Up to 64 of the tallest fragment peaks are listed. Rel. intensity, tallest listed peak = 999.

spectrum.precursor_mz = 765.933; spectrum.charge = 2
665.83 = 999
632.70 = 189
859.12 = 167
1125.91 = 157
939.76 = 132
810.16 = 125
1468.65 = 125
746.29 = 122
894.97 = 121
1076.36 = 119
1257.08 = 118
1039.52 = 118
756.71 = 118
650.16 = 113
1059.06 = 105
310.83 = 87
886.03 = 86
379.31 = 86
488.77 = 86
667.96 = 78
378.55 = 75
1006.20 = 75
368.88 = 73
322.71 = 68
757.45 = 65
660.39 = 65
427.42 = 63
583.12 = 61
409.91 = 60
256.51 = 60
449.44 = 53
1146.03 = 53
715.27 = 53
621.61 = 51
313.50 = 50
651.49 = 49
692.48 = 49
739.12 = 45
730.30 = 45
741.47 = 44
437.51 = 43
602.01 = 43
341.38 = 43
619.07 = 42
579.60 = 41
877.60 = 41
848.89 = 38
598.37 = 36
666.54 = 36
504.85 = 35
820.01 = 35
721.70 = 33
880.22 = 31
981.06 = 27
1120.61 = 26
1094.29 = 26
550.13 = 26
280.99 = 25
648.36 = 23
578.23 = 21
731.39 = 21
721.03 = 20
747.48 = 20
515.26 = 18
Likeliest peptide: AEPINELLTLYVR
Confidence in the match: 99%
Other candidates: -
PTMs: none
Molecular formula: C70H115N17O21
Intensity explained: 24%
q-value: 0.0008
Protein match: Arginine--tRNA ligase (argS, A0A2T5IM40)
Residues: 184-196
Species: Trichococcus patagoniensis
Neutral mass: 1529.851 Da
Fragment assignments: 651.49 (y5); 665.83 (y11^2); 756.71 (p-H2O^2); 877.60 (y7); 1120.61 (y9)

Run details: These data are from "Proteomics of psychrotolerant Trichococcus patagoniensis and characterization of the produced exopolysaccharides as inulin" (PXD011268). Sample organism: Trichococcus patagoniensis. Conditions of this sample: strain: DSM 18806T; material: cells; treatment: growth at 30 °C; extract: French press lysate, in-gel tryptic digest; fraction: gel slice a. The peptides result from digestion with trypsin. The measurements used LTQ Orbitrap as the mass spectrometer and CID for fragmentation. Expect fragment mass errors of up to 0.5 m/z.